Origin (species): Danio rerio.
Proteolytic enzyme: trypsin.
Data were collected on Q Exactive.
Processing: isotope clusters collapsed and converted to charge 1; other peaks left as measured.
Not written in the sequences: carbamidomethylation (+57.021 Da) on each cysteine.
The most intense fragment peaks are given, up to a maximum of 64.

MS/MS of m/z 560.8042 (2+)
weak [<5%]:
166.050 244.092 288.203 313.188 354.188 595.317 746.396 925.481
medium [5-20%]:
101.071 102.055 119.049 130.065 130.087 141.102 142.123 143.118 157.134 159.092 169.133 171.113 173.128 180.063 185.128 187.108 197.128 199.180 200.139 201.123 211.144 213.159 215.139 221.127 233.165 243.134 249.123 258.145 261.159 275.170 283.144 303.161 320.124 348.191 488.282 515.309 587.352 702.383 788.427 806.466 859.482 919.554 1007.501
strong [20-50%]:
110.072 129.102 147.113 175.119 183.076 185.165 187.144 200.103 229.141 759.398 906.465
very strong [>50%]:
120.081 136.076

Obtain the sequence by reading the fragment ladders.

The precursor has m/z 560.8042 and charge 2+, which gives a neutral mass of 1119.594 Da.

y-ion ladder, read starting at the C-terminus, from H2O plus a proton (19.018):
y1 175.119: +156.101 = R
y2 288.203: +113.084 = L/I
y4 488.282: +200.079 = a gap (could be A + E, in either order)
y5 587.352: +99.070 = V
y6 702.383: +115.031 = D
y7 759.398: +57.015 = G
y8 906.465: +147.067 = F
Going from the last y ion to the whole peptide (MH+): 214.14 = a gap (could be L/I + T, in either order)

The steps fix [214.14]FGDV[200.079]LR, where a mass stands for residues that they leave open. L is written for L/I.

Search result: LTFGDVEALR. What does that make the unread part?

Gap 214.14 -> LT (214.132)
Gap 200.079 -> EA (200.080)
Calculated mass 1119.592 Da; observed 1119.594 Da.

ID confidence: firm, 99%
Peak assignments: 175.12 is y1, 288.20 is y2, 488.28 is y4, 587.35 is y5, 702.38 is y6, 759.40 is y7, 906.47 is y8, 215.14 is b2, 197.13 is b2-H2O, 187.14 is a2, 320.12 is FGD internal, 102.06 is immonium E, 120.08 is immonium F